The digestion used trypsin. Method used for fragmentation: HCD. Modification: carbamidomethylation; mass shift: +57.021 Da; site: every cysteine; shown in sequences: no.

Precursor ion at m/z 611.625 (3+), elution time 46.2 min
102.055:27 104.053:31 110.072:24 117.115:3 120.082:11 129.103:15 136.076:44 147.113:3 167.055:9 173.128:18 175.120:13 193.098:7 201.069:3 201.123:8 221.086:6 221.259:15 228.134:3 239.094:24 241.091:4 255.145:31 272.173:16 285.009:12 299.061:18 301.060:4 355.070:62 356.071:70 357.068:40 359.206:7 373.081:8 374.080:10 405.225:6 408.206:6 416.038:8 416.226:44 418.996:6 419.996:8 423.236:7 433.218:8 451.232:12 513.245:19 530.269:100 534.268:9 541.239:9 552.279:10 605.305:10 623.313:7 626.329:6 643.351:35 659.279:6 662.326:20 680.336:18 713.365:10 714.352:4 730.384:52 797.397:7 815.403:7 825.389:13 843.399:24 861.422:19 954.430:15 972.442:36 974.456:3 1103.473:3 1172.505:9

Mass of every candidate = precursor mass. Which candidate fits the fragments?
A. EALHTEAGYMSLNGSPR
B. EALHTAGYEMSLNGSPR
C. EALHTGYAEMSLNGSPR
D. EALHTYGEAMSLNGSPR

Selected: B, EALHTAGYEMSLNGSPR. The b and y ion matches total 12 for A, 15 for B, 13 for C and 12 for D.

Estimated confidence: 0.99
Ions assigned: 175.12 is y1 | 272.17 is y2 | 359.21 is y3 | 416.23 is y4 | 530.27 is y5 | 643.35 is y6 | 730.38 is y7 | 861.42 is y8 | 451.23 is b4 | 552.28 is b5 | 623.31 is b6 | 680.34 is b7 | 843.40 is b8 | 972.44 is b9 | 1103.47 is b10 | 255.15 is y2-NH3 | 513.25 is y5-NH3 | 626.33 is y6-NH3 | 713.37 is y7-NH3 | 433.22 is b4-H2O | 534.27 is b5-H2O | 605.31 is b6-H2O | 662.33 is b7-H2O | 825.39 is b8-H2O | 954.43 is b9-H2O | 1172.51 is b11-H2O | 102.06 is a1 | 423.24 is a4 | 815.40 is a8 | 173.13 is SL-CO internal | 201.12 is SL internal | 228.13 is LN internal | 104.05 is M immonium | 110.07 is H immonium | 136.08 is Y immonium